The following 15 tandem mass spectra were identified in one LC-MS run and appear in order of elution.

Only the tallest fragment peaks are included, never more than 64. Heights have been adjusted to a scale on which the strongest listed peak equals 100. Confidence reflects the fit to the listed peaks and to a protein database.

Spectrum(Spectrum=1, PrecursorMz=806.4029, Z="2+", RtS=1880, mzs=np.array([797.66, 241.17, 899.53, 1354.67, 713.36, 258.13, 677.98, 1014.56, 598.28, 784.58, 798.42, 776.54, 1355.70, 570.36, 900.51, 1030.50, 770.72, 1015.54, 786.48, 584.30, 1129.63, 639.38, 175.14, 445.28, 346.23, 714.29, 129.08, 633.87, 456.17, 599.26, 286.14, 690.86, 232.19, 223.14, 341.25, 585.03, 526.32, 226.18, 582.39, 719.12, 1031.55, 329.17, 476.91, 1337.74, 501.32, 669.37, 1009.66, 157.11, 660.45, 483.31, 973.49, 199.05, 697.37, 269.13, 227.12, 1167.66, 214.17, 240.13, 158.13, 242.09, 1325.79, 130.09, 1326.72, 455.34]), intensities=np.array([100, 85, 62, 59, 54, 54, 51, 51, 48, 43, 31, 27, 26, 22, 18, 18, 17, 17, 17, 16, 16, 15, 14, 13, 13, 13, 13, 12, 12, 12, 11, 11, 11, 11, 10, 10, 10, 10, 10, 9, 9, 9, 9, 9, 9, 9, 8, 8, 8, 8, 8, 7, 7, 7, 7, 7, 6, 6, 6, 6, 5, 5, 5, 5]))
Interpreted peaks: 157.11 y1-H2O, 175.14 y1, 214.17 y2-H2O, 232.19 y2, 240.13 b2-H2O, 241.17 b2-NH3, 258.13 b2, 329.17 y3-NH3, 346.23 y3, 445.28 y4, 455.34 a4, 483.31 b4, 570.36 a5, 582.39 y5, 584.30 b10^2, 598.28 b5, 599.26 b5 iso1, 633.87 b11^2, 639.38 y6, 677.98 y12^2, 690.86 b12^2, 713.36 b6, 714.29 b6 iso1, 786.48 y7, 797.66 p-H2O^2, 899.53 y8, 900.51 y8 iso1, 973.49 b8, 1014.56 y9, 1015.54 y9 iso1, 1030.50 b9, 1031.55 b9 iso1, 1129.63 y10, 1167.66 b10, 1337.74 y12-NH3, 1354.67 y12, 1355.70 y12 iso1
Proposed peptide: TRPQDDLFGHVNGR
Confidence: 0.99
Elemental formula: C68H106N24O22; Explained intensity: 75%; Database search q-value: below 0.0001; Species: Mycolicibacterium smegmatis; Neutral mass: 1610.791 Da

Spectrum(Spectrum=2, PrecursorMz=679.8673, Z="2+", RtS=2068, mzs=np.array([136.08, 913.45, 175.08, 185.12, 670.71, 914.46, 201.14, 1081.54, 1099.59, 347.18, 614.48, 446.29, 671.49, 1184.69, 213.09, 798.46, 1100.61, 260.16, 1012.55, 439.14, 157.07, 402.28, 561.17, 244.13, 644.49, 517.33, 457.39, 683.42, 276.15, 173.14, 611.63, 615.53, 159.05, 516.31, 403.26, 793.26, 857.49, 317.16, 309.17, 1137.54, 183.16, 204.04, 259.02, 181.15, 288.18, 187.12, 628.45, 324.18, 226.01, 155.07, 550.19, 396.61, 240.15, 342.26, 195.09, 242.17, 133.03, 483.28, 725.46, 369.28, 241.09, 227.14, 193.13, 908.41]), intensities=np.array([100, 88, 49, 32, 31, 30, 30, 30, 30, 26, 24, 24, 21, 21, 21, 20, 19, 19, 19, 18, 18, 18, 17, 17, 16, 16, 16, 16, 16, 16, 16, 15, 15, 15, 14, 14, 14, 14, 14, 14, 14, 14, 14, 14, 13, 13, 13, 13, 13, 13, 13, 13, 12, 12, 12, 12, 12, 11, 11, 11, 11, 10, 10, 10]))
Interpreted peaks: 157.07 b2-H2O, 175.08 b2, 242.17 y2-H2O, 260.16 y2, 347.18 y3, 402.28 b4, 446.29 y4, 457.39 b9^2, 670.71 p-H2O^2, 683.42 b7, 798.46 b8, 913.45 b9, 914.46 b9 iso1, 1012.55 b10, 1081.54 b11-H2O, 1099.59 b11, 1100.61 b11 iso1, 1184.69 y11
Proposed peptide: SSARPALDDVSLK
Confidence: 0.99
Elemental formula: C57H99N17O21; Explained intensity: 39%; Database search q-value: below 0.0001; Species: Mycolicibacterium smegmatis; Neutral mass: 1357.720 Da

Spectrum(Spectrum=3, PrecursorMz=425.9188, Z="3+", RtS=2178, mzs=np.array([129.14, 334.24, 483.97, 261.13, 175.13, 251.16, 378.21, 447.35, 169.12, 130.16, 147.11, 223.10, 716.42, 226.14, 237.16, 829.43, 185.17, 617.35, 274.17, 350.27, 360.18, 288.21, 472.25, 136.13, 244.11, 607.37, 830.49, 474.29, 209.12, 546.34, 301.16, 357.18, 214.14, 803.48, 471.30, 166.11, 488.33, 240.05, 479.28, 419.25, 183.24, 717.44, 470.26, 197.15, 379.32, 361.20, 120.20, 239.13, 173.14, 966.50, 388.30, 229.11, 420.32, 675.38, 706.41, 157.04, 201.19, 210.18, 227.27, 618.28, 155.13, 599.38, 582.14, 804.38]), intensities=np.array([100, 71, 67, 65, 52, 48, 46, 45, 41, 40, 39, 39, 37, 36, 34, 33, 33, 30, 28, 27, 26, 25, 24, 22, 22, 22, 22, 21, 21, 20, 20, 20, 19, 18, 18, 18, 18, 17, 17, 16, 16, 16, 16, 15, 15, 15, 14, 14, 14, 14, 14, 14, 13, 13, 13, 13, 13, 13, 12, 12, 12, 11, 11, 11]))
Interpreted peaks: 120.20 immonium F, 147.11 y1, 197.15 y3^2, 239.13 b2-NH3, 357.18 b7^2 or a3, 472.25 b4, 546.34 y5-NH3
Proposed peptide: VRESIGAVAVFK
Confidence: 0.90
Elemental formula: C58H98N16O16; Explained intensity: 9%; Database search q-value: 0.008; Species: Mycolicibacterium smegmatis; Neutral mass: 1274.735 Da

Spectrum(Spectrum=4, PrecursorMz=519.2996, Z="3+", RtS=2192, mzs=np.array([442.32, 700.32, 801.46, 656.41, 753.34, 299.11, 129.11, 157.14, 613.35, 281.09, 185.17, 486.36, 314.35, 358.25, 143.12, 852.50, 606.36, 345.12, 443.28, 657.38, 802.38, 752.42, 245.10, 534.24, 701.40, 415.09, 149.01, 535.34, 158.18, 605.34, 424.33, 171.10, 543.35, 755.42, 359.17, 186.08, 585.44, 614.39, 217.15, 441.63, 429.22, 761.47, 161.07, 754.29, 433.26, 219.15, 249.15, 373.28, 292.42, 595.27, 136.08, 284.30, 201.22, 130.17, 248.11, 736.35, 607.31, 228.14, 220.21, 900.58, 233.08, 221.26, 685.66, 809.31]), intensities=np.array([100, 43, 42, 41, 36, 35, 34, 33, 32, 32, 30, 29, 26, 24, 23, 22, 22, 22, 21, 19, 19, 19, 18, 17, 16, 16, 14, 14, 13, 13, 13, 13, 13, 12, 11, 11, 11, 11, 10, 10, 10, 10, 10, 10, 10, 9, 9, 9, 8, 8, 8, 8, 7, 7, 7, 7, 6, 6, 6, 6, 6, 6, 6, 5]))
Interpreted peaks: 129.11 y1-H2O, 143.12 a2, 171.10 b2, 248.11 y2, 281.09 b3-H2O, 299.11 b3, 345.12 y3, 424.33 y4-H2O, 429.22 b8^2, 442.32 y4, 443.28 y4 iso1, 543.35 b5, 595.27 y6-H2O, 606.36 b12^2, 613.35 y6, 614.39 y6 iso1, 656.41 b6, 657.38 b6 iso1, 700.32 y7, 701.40 y7 iso1, 755.42 b7, 801.46 y8, 802.38 y8 iso1, 900.58 y9
Proposed peptide: AVKPFLVTSGNPPTK
Confidence: 0.99
Elemental formula: C72H118N18O20; Explained intensity: 53%; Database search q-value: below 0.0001; Species: Mycolicibacterium smegmatis; Neutral mass: 1554.877 Da

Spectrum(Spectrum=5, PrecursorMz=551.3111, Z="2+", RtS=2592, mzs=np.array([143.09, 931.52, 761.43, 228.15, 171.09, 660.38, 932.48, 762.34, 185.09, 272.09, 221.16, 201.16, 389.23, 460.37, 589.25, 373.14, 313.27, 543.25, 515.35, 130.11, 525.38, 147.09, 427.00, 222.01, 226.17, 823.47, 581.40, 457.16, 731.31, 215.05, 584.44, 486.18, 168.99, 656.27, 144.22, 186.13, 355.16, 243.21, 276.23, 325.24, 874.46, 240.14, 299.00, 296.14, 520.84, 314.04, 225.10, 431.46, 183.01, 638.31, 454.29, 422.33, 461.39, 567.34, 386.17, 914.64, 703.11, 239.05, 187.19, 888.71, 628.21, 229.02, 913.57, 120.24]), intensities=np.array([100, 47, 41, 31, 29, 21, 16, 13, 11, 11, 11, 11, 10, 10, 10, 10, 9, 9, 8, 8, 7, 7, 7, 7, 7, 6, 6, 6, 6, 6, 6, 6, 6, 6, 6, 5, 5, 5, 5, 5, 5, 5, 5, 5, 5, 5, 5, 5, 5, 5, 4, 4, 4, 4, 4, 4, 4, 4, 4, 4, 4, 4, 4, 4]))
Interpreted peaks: 130.11 y1-NH3, 143.09 a2, 147.09 y1, 171.09 b2, 228.15 b3, 276.23 y2, 313.27 a4, 389.23 y3, 460.37 y4, 461.39 y4 iso1, 589.25 y5, 660.38 y6, 761.43 y7, 762.34 y7 iso1, 874.46 y8, 913.57 y9-H2O, 931.52 y9, 932.48 y9 iso1
Proposed peptide: AVGLTAEALEK
Confidence: 0.99
Elemental formula: C48H84N12O17; Explained intensity: 58%; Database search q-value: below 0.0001; Species: Mycolicibacterium smegmatis; Neutral mass: 1100.608 Da

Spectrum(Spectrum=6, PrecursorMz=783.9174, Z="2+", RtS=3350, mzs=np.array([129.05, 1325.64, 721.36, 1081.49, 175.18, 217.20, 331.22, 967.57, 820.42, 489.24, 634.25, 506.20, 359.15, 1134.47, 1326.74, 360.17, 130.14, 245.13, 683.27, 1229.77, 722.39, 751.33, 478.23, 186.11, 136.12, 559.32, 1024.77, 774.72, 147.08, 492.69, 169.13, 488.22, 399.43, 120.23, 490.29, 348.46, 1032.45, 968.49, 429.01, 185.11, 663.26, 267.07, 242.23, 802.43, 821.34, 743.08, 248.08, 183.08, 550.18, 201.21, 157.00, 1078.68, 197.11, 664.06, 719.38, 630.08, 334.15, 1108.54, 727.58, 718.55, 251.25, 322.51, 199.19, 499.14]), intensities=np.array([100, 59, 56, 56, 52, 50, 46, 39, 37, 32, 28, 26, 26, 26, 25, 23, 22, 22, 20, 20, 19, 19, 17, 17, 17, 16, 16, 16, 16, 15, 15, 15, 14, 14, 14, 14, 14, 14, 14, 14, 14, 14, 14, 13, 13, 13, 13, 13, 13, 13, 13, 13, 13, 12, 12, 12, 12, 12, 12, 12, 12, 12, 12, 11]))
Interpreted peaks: 120.23 immonium F, 175.18 y1, 242.23 b2, 331.22 y3, 634.25 y6, 663.26 y12^2, 719.38 a6, 721.36 y7, 722.39 y7 iso1, 727.58 y13^2, 802.43 y8-H2O, 820.42 y8, 821.34 y8 iso1, 967.57 y9, 968.49 y9 iso1, 1081.49 y10, 1325.64 y12, 1326.74 y12 iso1
Proposed peptide: LKPFNFVSTSDVGR
Confidence: 0.99
Elemental formula: C71H111N19O21; Explained intensity: 38%; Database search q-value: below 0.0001; Species: Mycolicibacterium smegmatis; Neutral mass: 1565.820 Da

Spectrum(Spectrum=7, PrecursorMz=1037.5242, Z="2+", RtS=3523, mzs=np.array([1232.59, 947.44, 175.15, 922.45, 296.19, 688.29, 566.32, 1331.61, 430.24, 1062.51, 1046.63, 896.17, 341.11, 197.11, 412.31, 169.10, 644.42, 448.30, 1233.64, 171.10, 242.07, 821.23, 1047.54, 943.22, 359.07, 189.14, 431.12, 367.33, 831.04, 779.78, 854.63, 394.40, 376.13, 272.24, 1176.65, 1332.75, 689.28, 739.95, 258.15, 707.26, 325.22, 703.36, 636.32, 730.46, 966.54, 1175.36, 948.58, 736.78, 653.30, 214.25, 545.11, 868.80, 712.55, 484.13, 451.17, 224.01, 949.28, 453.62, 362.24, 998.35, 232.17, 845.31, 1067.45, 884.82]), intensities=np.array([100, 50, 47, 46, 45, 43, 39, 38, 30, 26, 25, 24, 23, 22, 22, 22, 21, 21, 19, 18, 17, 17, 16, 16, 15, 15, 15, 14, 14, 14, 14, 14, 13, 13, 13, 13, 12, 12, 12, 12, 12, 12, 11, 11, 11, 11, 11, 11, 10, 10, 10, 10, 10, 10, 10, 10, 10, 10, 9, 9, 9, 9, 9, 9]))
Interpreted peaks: 171.10 b2-H2O, 175.15 y1, 189.14 b2, 258.15 b3-H2O, 359.07 b4-H2O, 430.24 b5-H2O, 448.30 b5, 644.42 b7, 688.29 y7, 689.28 y7 iso1, 947.44 y10, 948.58 y10 iso1, 1062.51 y11, 1232.59 y13, 1233.64 y13 iso1, 1331.61 y14, 1332.75 y14 iso1
Proposed peptide: STSTAPVVVGIDGSDSAVNAAR
Confidence: 0.99
Elemental formula: C85H144N26O34; Explained intensity: 41%; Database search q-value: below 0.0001; Species: Mycolicibacterium smegmatis; Neutral mass: 2073.034 Da

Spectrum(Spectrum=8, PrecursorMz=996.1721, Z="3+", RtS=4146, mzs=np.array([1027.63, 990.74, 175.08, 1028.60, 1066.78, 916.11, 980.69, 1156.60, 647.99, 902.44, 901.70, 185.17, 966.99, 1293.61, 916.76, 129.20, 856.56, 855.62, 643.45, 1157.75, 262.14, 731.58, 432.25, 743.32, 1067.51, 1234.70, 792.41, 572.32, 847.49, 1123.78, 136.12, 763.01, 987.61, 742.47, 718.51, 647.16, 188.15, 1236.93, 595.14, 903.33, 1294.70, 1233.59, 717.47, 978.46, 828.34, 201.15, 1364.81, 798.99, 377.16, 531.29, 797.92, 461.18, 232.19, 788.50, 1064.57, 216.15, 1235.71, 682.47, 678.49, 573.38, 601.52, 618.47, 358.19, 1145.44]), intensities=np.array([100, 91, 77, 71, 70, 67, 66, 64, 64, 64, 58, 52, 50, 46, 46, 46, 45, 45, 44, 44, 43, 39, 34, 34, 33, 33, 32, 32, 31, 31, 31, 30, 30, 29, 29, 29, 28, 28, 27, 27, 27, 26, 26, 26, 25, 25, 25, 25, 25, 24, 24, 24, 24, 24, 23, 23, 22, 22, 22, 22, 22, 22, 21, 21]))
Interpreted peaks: 136.12 immonium Y, 175.08 y1, 572.32 y5, 643.45 y6, 718.51 y14^2, 742.47 y7, 792.41 y15^2, 828.34 b7, 847.49 b15^2, 855.62 y8, 856.56 y16^2, 916.11 b16^2, 980.69 b17^2, 1027.63 y10, 1028.60 y10 iso1, 1066.78 b19^2, 1156.60 y11, 1157.75 y11 iso1, 1236.93 b23^2, 1293.61 y12, 1294.70 y12 iso1, 1364.81 y13
Proposed peptide: LRDAENEKVYGEFAAHEGDIVAGVIQR
Confidence: 0.99
Elemental formula: C130H204N38O43; Explained intensity: 43%; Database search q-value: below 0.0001; Species: Mycolicibacterium smegmatis; Neutral mass: 2985.494 Da

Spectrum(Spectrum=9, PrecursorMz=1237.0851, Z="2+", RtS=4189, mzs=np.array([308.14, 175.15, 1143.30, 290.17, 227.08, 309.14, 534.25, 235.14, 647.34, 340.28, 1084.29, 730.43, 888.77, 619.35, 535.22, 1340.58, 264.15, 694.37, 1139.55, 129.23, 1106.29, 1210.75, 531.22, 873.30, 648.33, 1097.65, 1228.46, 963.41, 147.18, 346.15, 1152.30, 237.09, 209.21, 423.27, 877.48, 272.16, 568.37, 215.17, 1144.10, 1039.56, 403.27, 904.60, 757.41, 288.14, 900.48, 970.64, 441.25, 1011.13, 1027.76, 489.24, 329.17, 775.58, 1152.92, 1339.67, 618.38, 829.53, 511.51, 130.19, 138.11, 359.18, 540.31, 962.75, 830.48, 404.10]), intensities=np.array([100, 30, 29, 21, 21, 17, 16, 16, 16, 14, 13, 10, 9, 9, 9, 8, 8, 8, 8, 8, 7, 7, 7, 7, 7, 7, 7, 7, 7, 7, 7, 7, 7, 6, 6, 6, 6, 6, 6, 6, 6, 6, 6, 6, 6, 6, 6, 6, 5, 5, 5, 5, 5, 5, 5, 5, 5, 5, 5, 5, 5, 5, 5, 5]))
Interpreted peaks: 175.15 y1, 272.16 y2-H2O, 290.17 y2 or b3-H2O, 308.14 b3, 531.22 y4, 534.25 b5, 619.35 a6, 647.34 b6, 648.33 b6 iso1, 694.37 y5, 730.43 b7-H2O, 829.53 b8-H2O, 970.64 y17^2, 1139.55 y9, 1143.30 y20-H2O^2, 1339.67 y11
Proposed peptide: VAHPEITVDGDEATGTWYLQDR
Confidence: 0.99
Elemental formula: C108H161N29O38; Explained intensity: 45%; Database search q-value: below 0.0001; Species: Mycolicibacterium smegmatis; Neutral mass: 2472.156 Da

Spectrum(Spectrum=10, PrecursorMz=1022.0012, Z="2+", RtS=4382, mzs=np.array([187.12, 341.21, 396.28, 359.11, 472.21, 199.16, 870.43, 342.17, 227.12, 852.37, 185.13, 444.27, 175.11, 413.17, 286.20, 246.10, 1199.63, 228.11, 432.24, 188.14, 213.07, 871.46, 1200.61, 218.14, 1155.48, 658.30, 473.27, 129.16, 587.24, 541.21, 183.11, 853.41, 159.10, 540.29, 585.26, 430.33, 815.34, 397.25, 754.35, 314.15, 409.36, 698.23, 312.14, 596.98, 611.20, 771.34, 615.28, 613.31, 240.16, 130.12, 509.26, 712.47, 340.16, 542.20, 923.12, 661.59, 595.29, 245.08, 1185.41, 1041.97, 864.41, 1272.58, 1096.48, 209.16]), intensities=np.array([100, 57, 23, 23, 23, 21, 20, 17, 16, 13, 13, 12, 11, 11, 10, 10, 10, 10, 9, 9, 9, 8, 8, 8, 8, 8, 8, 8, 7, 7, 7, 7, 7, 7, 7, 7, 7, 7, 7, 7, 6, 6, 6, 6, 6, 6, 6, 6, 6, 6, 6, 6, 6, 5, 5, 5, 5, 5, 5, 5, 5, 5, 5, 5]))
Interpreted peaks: 187.12 y2, 199.16 a2, 209.16 b2-H2O, 227.12 b2, 286.20 y3, 341.21 b3, 444.27 a4, 472.21 b4, 473.27 b4 iso1, 585.26 b5, 852.37 y16^2, 1199.63 b11, 1200.61 b11 iso1
Proposed peptide: LLNMISADEPDAEKETVPA
Confidence: 0.90
Elemental formula: C87H143N21O33S; Explained intensity: 41%; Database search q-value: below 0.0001; Species: Mycolicibacterium smegmatis; Neutral mass: 2041.988 Da

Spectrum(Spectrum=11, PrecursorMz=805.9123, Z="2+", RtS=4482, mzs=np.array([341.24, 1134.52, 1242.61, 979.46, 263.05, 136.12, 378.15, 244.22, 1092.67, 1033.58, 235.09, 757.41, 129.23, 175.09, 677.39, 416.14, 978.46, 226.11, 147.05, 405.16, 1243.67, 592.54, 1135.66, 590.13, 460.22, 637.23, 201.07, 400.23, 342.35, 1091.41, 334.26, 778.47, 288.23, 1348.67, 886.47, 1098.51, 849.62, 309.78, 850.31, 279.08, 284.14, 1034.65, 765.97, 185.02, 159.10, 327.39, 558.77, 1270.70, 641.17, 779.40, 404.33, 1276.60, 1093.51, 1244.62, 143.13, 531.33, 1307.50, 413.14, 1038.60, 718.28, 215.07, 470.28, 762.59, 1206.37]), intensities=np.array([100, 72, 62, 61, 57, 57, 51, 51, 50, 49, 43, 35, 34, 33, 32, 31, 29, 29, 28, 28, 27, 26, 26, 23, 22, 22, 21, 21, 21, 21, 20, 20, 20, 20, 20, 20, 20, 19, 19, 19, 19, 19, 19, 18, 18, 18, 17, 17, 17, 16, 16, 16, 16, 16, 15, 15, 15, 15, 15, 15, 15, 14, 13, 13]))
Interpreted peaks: 136.12 immonium Y, 175.09 y1, 235.09 a2, 263.05 b2, 288.23 y2, 378.15 b3, 416.14 y4, 757.41 y7, 886.47 y8, 1033.58 y9, 1034.65 y9 iso1, 1134.52 y10, 1135.66 y10 iso1, 1348.67 y12
Proposed peptide: VYDVTFENVQAGLR
Confidence: 0.99
Elemental formula: C72H111N19O23; Explained intensity: 31%; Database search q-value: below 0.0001; Species: Mycolicibacterium smegmatis; Neutral mass: 1609.810 Da

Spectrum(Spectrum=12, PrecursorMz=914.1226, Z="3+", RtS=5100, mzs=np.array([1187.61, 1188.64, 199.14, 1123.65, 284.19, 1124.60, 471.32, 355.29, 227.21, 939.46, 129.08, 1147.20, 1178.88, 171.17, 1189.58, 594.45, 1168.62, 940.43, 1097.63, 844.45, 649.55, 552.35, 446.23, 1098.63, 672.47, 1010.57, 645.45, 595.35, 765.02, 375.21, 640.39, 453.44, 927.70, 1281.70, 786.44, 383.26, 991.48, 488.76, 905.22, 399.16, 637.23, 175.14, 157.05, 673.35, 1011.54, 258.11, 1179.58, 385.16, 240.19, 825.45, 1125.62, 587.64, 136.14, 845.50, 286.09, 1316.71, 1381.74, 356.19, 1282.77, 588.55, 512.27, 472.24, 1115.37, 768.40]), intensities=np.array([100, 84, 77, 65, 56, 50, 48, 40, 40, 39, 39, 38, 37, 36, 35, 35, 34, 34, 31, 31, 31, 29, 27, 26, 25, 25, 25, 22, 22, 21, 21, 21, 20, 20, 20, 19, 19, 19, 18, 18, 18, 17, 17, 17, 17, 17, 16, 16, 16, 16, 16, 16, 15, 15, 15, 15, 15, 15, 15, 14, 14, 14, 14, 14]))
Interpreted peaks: 129.08 y1-H2O, 258.11 y2-NH3, 284.19 b3, 385.16 b4, 471.32 y4, 472.24 y4 iso1, 645.45 b12^2, 768.40 y7, 825.45 y8, 927.70 y20^2, 939.46 y10, 1010.57 y11, 1011.54 y11 iso1, 1097.63 y12, 1098.63 y12 iso1, 1168.62 y13, 1178.88 y24^2, 1281.70 y14, 1282.77 y14 iso1
Proposed peptide: GEPTPEEM(+15.99)AALM(+15.99)AVLASAGGGPAEPVKK
Confidence: 0.90
Elemental formula: C117H194N30O41S2; Explained intensity: 29%; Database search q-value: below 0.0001; Species: Mycolicibacterium smegmatis; Neutral mass: 2739.346 Da

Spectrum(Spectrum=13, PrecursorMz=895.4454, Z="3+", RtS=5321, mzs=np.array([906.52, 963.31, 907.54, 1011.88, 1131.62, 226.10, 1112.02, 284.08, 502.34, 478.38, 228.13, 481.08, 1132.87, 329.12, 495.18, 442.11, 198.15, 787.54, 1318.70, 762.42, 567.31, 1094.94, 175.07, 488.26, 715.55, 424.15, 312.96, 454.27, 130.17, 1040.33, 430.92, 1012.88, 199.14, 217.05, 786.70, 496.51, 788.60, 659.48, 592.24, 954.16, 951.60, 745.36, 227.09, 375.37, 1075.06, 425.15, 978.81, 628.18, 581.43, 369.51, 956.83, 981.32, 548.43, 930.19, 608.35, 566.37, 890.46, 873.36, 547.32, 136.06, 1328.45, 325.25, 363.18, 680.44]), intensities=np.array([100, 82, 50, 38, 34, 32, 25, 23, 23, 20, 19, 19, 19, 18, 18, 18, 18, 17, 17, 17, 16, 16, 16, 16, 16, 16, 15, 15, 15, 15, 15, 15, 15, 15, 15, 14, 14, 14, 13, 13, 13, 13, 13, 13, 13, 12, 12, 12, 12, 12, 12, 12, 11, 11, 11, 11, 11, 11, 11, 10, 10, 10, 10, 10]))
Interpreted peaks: 175.07 y1, 566.37 y10^2, 567.31 y5, 659.48 y12^2, 680.44 y6, 906.52 y8, 907.54 y8 iso1, 954.16 y17-H2O^2, 963.31 y17^2, 1011.88 y18^2, 1040.33 y19^2, 1131.62 y10
Proposed peptide: GDTGFQGPPPWNIGEPQPELAALHR
Confidence: 0.99
Elemental formula: C121H178N34O36; Explained intensity: 34%; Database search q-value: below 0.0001; Neutral mass: 2683.314 Da

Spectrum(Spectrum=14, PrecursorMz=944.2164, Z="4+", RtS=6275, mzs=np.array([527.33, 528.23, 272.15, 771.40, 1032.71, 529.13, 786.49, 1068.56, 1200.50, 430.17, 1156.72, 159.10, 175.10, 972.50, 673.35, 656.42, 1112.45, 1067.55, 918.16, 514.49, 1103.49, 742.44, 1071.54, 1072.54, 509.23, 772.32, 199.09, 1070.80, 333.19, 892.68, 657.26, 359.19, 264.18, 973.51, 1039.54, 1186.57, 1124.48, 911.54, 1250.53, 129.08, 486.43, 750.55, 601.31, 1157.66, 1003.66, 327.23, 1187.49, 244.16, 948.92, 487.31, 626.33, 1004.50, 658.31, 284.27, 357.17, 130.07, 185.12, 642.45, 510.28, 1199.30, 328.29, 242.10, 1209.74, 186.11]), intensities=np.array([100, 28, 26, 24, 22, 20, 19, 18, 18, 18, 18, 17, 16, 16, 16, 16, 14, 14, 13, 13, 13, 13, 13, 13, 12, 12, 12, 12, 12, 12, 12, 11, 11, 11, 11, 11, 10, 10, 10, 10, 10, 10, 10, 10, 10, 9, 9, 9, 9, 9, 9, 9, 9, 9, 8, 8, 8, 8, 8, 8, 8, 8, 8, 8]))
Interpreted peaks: 159.10 immonium W, 175.10 y1, 264.18 y5^2, 333.19 y3, 359.19 a3, 430.17 y4, 527.33 y5, 528.23 y5 iso1, 656.42 y6, 673.35 b6, 750.55 b13^2, 771.40 y7, 772.32 y7 iso1, 786.49 b7, 892.68 b16^2, 948.92 b17^2, 972.50 b8, 973.51 b8 iso1, 1070.80 b19^2, 1071.54 b9, 1103.49 y10, 1156.72 b21^2, 1200.50 b10, 1250.53 y11
Proposed peptide: TREGNDLWVELADANVLKDTALVFGQM(+15.99)DEPPGTR
Confidence: 0.99
Elemental formula: C163H257N45O56S; Explained intensity: 50%; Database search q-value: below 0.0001; Species: Mycolicibacterium smegmatis; Neutral mass: 3772.836 Da

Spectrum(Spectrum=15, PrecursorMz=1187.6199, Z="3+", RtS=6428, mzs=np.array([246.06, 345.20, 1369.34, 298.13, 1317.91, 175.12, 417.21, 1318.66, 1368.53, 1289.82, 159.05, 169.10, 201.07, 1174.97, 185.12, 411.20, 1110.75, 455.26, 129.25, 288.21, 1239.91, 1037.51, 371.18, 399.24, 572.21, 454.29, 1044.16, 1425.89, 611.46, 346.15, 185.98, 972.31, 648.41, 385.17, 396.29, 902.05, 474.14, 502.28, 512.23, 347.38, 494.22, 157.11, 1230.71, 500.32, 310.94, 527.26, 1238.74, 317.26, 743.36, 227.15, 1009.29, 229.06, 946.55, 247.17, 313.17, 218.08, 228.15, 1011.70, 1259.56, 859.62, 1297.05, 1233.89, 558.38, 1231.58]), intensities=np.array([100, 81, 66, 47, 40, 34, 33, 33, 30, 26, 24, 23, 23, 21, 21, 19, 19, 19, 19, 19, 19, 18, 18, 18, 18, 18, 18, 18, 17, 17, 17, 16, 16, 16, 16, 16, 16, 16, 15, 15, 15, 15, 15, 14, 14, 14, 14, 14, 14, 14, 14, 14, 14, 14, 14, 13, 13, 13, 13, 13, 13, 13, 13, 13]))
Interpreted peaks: 157.11 y1-H2O, 175.12 y1, 218.08 a2, 229.06 b2-NH3, 246.06 b2, 317.26 a3, 345.20 b3, 399.24 y3-H2O or b4-NH3, 417.21 y3, 743.36 y6, 1238.74 y22^2, 1317.91 y24^2, 1368.53 y25^2
Proposed peptide: MNVAPAELTGTEQAVLLVLMAESRPVPNPDLER
Confidence: 0.90
Elemental formula: C154H258N42O50S2; Explained intensity: 31%; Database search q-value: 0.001; Species: Mycolicibacterium smegmatis; Neutral mass: 3559.838 Da

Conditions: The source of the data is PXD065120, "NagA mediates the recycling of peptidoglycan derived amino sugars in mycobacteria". The sample is from Mycolicibacterium smegmatis. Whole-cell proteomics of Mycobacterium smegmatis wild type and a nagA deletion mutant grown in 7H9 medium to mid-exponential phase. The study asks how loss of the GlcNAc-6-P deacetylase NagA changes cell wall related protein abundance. Sample conditions: material: whole cells; medium: Middlebrook 7H9; time: mid-exponential phase (OD600 0.8); genotype: nagA deletion mutant. The peptides come from proteins digested with trypsin. Acquisition was done on Orbitrap Fusion. Low-resolution MS/MS; allow 0.5 m/z on fragment masses.